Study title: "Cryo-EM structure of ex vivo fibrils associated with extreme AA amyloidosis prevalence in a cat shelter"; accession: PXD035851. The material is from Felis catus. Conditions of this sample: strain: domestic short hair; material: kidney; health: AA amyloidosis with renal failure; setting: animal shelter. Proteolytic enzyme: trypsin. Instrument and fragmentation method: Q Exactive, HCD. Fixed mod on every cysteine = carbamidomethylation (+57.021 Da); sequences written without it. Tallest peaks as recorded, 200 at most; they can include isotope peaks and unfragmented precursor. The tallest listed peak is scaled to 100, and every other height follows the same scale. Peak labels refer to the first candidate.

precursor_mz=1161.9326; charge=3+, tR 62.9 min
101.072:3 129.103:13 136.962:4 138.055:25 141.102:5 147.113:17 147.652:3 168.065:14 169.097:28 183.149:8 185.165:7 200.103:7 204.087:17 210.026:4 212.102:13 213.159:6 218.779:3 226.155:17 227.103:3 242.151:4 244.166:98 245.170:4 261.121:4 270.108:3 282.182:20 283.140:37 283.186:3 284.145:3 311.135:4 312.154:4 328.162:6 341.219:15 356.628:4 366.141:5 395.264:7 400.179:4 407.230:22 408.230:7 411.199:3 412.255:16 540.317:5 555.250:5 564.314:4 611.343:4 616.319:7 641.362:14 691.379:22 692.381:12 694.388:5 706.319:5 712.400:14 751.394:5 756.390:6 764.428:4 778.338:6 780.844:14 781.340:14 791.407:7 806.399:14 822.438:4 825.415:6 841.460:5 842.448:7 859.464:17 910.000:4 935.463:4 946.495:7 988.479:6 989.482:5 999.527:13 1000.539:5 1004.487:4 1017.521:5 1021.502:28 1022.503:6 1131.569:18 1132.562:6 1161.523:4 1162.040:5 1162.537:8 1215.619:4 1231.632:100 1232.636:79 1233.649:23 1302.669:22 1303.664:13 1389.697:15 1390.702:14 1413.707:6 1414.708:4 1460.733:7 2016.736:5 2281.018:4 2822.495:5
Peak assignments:
  147.113 y1 +K
  244.166 y2 +P
  407.230 y3 +Y
  691.379 y6 +GNL
  806.399 y7 +D
  1021.502 y9 +SQ
  1231.632 y11 +PI
  616.319 y11++
  1302.669 y12 +A
  1389.697 y13 +S
  1460.733 y14 +A
  213.159 b2 +VI
  341.219 b3 +Q
  412.255 b4 +A
  540.317 b5 +Q
  641.362 b6 +T
  712.400 b7 +A
  859.464 b8 +F
  946.495 b9 +S
  1017.521 b10 +A
  1131.569 b11 +N
  1413.707 b14 +PAN
  129.103 y1-H2O
  226.155 y2-H2O
  694.388 b7-H2O
  841.460 b8-H2O
  842.448 b8-NH3
  999.527 b10-H2O
  185.165 a2
  141.102 internal PA-CO
  169.097 internal PA
  200.103 internal QA
  212.102 internal NP
  242.151 internal IQ
  261.121 internal YP
  282.182 internal PAI
  283.140 internal ANP
  328.162 internal QAQ
  395.264 internal PAIL
  564.314 internal PANPAI
  611.343 internal PAILSE
  101.072 imm. Q
  245.170 y2 M+1
  283.186 internal PAI M+1
  284.145 internal ANP M+1
  408.230 y3 M+1
  692.381 y6 M+1
  1000.539 b10-H2O M+1
  1022.503 y9 M+1
  1232.636 y11 M+1
  1233.649 y11 M+2
  1303.664 y12 M+1
  1390.702 y13 M+1
  1414.708 b14 M+1
Candidates, best first: {"VIQAQTAFSANPANPAILSEASAPISQDGNLYPK": "99%"}
PTMs: none | Molecular formula: C154H243N41O51 | Calculated mass: 3482.7682 Da | Precursor mass error: +2.2 ppm | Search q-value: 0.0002 | Protein: PDZ domain-containing protein (SDCBP, A0ABI7WBG1) | Residues: 20-53 | Measured neutral mass: 3482.776 Da